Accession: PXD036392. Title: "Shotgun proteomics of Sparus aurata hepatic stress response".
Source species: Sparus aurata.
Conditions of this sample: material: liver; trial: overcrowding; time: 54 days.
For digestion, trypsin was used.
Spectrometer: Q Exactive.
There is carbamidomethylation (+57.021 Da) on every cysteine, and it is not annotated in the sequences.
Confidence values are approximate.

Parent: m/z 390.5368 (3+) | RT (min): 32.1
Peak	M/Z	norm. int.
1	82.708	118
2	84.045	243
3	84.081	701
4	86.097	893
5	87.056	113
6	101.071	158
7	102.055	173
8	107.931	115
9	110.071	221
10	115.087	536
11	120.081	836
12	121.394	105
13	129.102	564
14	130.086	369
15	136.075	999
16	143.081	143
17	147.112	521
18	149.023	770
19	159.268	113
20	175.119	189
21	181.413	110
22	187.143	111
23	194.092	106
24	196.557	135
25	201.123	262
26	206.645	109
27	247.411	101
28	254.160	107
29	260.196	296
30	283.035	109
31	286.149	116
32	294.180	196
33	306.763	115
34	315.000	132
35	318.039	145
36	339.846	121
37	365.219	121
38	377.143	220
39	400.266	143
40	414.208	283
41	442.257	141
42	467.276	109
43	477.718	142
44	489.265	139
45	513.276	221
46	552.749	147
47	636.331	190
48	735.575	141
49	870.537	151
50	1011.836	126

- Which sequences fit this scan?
  ERQVYEAFK
ID confidence: 0.99

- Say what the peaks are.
  - Imm-E-H2O, 84.045
- Imm-K-NH3, 84.081
- Imm-Q, 101.071
- a1, 102.055
- Imm-F, 120.081
- y1-H2O, 129.102
- y1-NH3, 130.086
- Imm-Y, 136.075
- y1, 147.112
- b2, 286.149
- y2, 294.180
- y3, 365.219
- b3, 414.208
- b4, 513.276